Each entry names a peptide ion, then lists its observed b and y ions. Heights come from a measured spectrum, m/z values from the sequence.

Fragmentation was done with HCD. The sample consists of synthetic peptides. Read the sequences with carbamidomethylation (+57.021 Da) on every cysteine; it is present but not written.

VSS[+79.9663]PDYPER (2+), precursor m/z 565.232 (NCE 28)
<pre>
  175.119  110 [y1]
  187.108  180 [b2]
  282.642  50 [y4²⁺]
  304.162  20 [y2]
  354.106  190 [b3]
  388.682  519 [y6²⁺]
  401.214  709 [y3]
  472.181  50 [y7²⁺]
  515.698  100 [y8²⁺]
  564.278  999 [y4]
  566.186  60 [b5]
  679.305  200 [y5]
  776.357  929 [y6]
  943.356  140 [y7]
  1030.388  180 [y8]
</pre>

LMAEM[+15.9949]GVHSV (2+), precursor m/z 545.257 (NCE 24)
<pre>
  205.118  40 [y2]
  245.132  360 [b2]
  316.169  80 [b3]
  342.177  110 [y3]
  423.195  160 [y8²⁺]
  443.202  20 [b8²⁺]
  445.212  30 [b4]
  486.717  40 [b9²⁺]
  488.715  170 [y9²⁺]
  498.267  80 [y5]
  592.247  20 [b5]
  645.302  110 [y6]
  748.337  30 [b7]
  774.345  160 [y7]
  845.382  999 [y8]
  885.396  20 [b8]
  976.423  120 [y9]
</pre>

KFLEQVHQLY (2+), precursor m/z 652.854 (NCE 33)
<pre>
  182.081  290 [y1]
  276.171  140 [b2]
  295.165  129 [y2]
  389.255  107 [b3]
  423.224  75 [y3]
  441.745  440 [b7²⁺]
  505.775  999 [b8²⁺]
  560.283  365 [y4]
  562.317  172 [b9²⁺]
  646.356  86 [b5]
  659.351  64 [y5]
  745.424  301 [b6]
  787.410  54 [y6]
  882.483  848 [b7]
  916.452  129 [y7]
  1010.542  118 [b8]
  1029.536  204 [y8]
  1176.605  150 [y9]
</pre>

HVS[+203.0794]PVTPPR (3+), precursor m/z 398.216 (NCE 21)
<pre>
  237.135  999 [b2]
  369.224  160 [y3]
  470.272  80 [y4]
  666.393  360 [y6]
</pre>

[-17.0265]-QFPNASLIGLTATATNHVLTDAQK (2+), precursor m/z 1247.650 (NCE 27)
<pre>
  275.171  100 [y2]
  346.208  260 [y3]
  470.203  210 [b4]
  541.241  999 [b5]
  562.283  280 [y5]
  628.273  440 [b6]
  675.367  380 [y6]
  741.357  220 [b7]
  820.934  230 [y16²⁺]
  854.441  539 [b8]
  877.476  240 [y17²⁺]
  911.462  400 [b9]
  934.018  100 [y18²⁺]
  977.534  210 [y19²⁺]
  1013.052  140 [y20²⁺]
  1024.546  90 [b10]
  1025.537  170 [y9]
  1118.600  470 [y22²⁺]
  1126.585  270 [y10]
  1197.622  370 [y11]
  1298.670  290 [y12]
  1369.707  430 [y13]
  1470.755  589 [y14]
  1583.839  130 [y15]
  1640.860  999 [y16]
  1753.944  200 [y17]
</pre>

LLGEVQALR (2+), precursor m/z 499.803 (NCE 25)
<pre>
  175.119  20 [y1]
  227.175  260 [b2]
  284.197  30 [b3]
  359.240  40 [y3]
  386.719  10 [y7²⁺]
  413.239  40 [b4]
  443.261  100 [y8²⁺]
  487.299  110 [y4]
  512.308  20 [b5]
  586.367  140 [y5]
  715.410  50 [y6]
  772.431  999 [y7]
  885.515  90 [y8]
</pre>

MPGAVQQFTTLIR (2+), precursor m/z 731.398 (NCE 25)
<pre>
  175.119  90 [y1]
  229.101  30 [b2]
  286.122  30 [b3]
  357.159  120 [b4]
  456.228  150 [b5]
  502.335  30 [y4]
  553.322  20 [y9²⁺]
  584.286  70 [b6]
  603.382  100 [y5]
  617.351  20 [y11²⁺]
  665.878  999 [y12²⁺]
  712.345  90 [b7]
  750.451  150 [y6]
  878.509  200 [y7]
  1006.568  460 [y8]
  1105.636  240 [y9]
  1176.674  40 [y10]
  1233.695  180 [y11]
  1330.748  40 [y12]
</pre>

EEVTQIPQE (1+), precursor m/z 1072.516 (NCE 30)
<pre>
  259.092  120 [b2]
  276.119  80 [y2]
  358.161  160 [b3]
  373.172  999 [y3]
  459.209  140 [b4]
  486.256  100 [y4]
  587.267  280 [b5]
  700.351  170 [b6]
</pre>

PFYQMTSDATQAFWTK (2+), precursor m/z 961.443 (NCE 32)
<pre>
  147.113  250 [y1]
  245.128  999 [b2]
  248.160  270 [y2]
  408.192  350 [b3]
  434.240  330 [y3]
  536.250  380 [b4]
  581.308  300 [y4]
  652.345  250 [y5]
  667.291  160 [b5]
  780.404  100 [y6]
  881.452  180 [y7]
  952.489  190 [y8]
  1067.516  70 [y9]
  1154.548  250 [y10]
  1255.595  390 [y11]
  1386.636  310 [y12]
  1514.694  110 [y13]
  1677.758  100 [y14]
</pre>

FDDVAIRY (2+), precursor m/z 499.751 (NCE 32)
<pre>
  182.081  120 [y1]
  263.103  330 [b2]
  338.182  120 [y2]
  378.130  490 [b3]
  451.266  190 [y3]
  477.198  10 [b4]
  522.303  849 [y4]
  621.372  500 [y5]
  736.399  999 [y6]
  817.420  20 [b7]
  851.426  759 [y7]
</pre>

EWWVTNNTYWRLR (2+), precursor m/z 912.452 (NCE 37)
<pre>
  175.119  480 [y1]
  288.203  180 [y2]
  316.129  999 [b2]
  444.304  30 [y3]
  502.208  280 [b3]
  504.772  60 [y7²⁺]
  561.794  40 [y8²⁺]
  601.277  30 [b4]
  612.318  120 [y9²⁺]
  661.852  120 [y10²⁺]
  754.891  390 [y11²⁺]
  793.447  60 [y5]
  847.931  310 [y12²⁺]
  1008.537  70 [y7]
  1122.580  120 [y8]
  1223.628  200 [y9]
  1322.696  120 [y10]
  1536.702  30 [b11]
</pre>